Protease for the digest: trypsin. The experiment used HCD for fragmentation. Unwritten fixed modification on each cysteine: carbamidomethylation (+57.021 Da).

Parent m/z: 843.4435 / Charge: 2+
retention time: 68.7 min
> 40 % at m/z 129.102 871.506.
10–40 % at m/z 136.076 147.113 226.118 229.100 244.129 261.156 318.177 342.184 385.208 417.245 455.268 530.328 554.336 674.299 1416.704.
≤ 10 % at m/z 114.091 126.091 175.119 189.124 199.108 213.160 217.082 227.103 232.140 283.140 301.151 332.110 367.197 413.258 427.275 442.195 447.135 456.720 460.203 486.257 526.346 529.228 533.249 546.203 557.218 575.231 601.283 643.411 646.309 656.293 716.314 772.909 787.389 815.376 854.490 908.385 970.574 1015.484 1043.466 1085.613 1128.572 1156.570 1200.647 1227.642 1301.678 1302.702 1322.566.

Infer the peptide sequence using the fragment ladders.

Taking the precursor at m/z 843.4435 with its charge of 2+, we get a neutral mass of 1684.872 Da.

y-ion series, C-terminus onward, starting at 19.018 (water plus a proton):
y1 147.113: +128.095 = K
y2 261.156: +114.043 = N
y3 318.177: +57.021 = G
y4 417.245: +99.068 = V
y5 530.328: +113.083 = L/I
y6 643.411: +113.083 = L/I
y8 871.506: +228.095 = a gap that could be D + L/I, or E + V, or M + P, or N + N
y9 970.574: +99.068 = V
y10 1085.613: +115.039 = D
y12 1301.678: +216.065 = a gap that could be D + T, or E + S
y13 1416.704: +115.026 = D
Gap between the last y ion and the whole peptide (MH+): 269.18 = a gap that could be L/I + R

Beginning at a proton (1.007), read the b ions from the N-terminus:
b 385.208: +384.201 = a stretch that the mass alone does not identify
b 486.257: +101.049 = T
b 601.283: +115.026 = D
b 716.314: +115.031 = D
b 815.376: +99.062 = V
b 1043.466: +228.090 = a gap that could be M + P, or N + N
b 1156.570: +113.104 = L/I

These steps get as far as <269.18>DTDDV<228.090>LLVGNK, leaving the gaps open. Mass does not tell L from I, so L stands for either.

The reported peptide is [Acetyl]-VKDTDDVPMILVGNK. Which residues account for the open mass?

269.18: [Acetyl]-VK, 269.174 by calculation
228.090: PM, 228.093 by calculation
Peptide mass: 1684.871 Da (calculated).

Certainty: 99%
Peak annotations: 114.091 -> a1; 129.102 -> y1-H2O; 147.113 -> y1; 213.160 -> LV internal; 217.082 -> DT internal; 229.100 -> PM internal; 244.129 -> y2-NH3; 261.156 -> y2; 301.151 -> y3-NH3; 318.177 -> y3; 332.110 -> DTD internal; 342.184 -> PMI internal; 367.197 -> b3-H2O; 385.208 -> b3; 417.245 -> y4; 447.135 -> DTDD internal; 455.268 -> PMIL internal; 456.720 -> b8²⁺; 460.203 -> KDTD internal; 486.257 -> b4; 530.328 -> y5; 554.336 -> PMILV internal; 601.283 -> b5; 643.411 -> y6; 716.314 -> b6; 772.909 -> y14²⁺; 815.376 -> b7; 854.490 -> y8-NH3; 871.506 -> y8; 970.574 -> y9; 1043.466 -> b9; 1085.613 -> y10; 1156.570 -> b10; 1301.678 -> y12; 1416.704 -> y13